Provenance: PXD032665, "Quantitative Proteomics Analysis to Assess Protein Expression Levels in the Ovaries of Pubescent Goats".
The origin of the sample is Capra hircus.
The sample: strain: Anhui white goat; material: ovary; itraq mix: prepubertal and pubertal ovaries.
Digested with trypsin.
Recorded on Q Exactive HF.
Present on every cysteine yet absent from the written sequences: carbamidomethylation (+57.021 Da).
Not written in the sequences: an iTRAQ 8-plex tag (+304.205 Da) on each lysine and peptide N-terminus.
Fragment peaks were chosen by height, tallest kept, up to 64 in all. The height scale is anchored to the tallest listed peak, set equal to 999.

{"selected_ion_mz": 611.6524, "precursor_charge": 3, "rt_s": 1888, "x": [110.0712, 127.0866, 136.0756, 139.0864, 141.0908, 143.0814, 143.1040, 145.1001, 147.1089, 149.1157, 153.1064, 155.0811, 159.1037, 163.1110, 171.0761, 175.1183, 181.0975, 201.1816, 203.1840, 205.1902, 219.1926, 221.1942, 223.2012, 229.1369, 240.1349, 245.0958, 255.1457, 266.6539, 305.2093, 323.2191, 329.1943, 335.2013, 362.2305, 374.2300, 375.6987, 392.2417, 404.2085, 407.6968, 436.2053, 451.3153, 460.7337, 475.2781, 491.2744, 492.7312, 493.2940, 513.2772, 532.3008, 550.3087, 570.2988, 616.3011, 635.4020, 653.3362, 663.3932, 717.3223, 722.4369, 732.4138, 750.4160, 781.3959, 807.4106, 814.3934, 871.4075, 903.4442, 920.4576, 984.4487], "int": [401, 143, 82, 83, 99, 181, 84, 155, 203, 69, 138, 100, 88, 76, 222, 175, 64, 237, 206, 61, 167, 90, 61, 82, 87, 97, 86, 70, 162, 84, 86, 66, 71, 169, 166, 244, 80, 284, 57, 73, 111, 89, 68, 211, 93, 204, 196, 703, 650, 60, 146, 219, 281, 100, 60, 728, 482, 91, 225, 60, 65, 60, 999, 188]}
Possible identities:
1) STGISVP[Oxidation]GPM[Oxidation]GPSGPR | 75%
2) STGISVP[Oxidation]GP[Oxidation]MGPSGPR | 15%
Assignments for the leading candidate:
* 127.0866 = int. GP-CO
* 143.0814 = int. P[Oxidation]G-CO
* 155.0811 = int. GP
* 171.0761 = int. P[Oxidation]G
* 175.1183 = y1
* 245.0958 = int. PM[Oxidation]
* 255.1457 = y2-NH3
* 305.2093 = intact tag
* 329.1943 = y3
* 375.6987 = y8-CH4SO++
* 392.2417 = b1
* 404.2085 = y9-CH4SO++
* 407.6968 = y8++
* 436.2053 = y9++
* 460.7337 = y10-CH4SO++
* 475.2781 = b2-H2O
* 492.7312 = y10++
* 493.2940 = b2
* 513.2772 = y5
* 532.3008 = b3-H2O
* 550.3087 = b3
* 570.2988 = y6
* 635.4020 = a4
* 653.3362 = y7-CH4SO
* 663.3932 = b4
* 717.3223 = y7
* 722.4369 = a5
* 732.4138 = b5-H2O
* 750.4160 = b5
* 807.4106 = y9-CH4SO
* 814.3934 = y8
* 871.4075 = y9
* 920.4576 = y10-CH4SO
* 984.4487 = y10